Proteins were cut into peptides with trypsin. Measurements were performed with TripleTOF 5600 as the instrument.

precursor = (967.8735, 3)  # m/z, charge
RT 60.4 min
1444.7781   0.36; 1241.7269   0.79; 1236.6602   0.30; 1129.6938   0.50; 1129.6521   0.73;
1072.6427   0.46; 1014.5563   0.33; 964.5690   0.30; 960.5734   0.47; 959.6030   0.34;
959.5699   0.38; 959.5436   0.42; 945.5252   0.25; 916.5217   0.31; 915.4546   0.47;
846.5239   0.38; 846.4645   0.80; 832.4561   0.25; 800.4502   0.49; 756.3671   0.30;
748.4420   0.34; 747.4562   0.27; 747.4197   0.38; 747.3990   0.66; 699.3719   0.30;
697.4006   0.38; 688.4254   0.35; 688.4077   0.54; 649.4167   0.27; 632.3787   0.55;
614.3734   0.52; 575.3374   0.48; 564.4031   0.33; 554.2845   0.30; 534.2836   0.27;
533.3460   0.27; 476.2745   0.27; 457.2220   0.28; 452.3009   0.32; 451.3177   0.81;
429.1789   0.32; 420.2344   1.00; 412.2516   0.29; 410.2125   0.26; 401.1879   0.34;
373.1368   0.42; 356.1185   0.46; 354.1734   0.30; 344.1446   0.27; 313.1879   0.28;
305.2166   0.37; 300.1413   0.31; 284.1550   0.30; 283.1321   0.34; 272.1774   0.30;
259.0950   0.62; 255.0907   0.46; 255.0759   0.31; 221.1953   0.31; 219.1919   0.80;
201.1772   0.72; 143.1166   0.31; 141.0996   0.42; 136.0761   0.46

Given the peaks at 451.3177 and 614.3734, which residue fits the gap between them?
gap=163.0557; residue=tyrosine (Y); residue mass=163.0633

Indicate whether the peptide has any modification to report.
Yes, it carries an iTRAQ 8-plex tag on the N-terminus and an iTRAQ 8-plex tag on K21.

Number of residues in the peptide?
It has 21 residues.

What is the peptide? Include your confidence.
(itraq8)-DLVDVLLGIQEDAAMVDGEYK(itraq8), very strong, 99%

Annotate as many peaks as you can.
y1 451.3177
y2 614.3734
y4 800.4502
y5 915.4546
y6 1014.5563
b1 420.2344
b4 747.4197
b6 959.5699
b7 1072.6427
b8 1129.6938
internal QED 373.1368
internal LGIQ 412.2516
Y immonium 136.0761

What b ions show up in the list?
b1, b4, b6, b7 and b8.

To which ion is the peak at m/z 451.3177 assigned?
m/z 451.3177 = y1; the last residue (K), charge 1+.

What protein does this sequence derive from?
Cytochrome P450 (Ahy_B09g095653, A0A444XFG4), residues 299 to 319 (shared; other genes: 2).

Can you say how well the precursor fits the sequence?
Computed m/z 967.8507, giving +23.6 ppm error.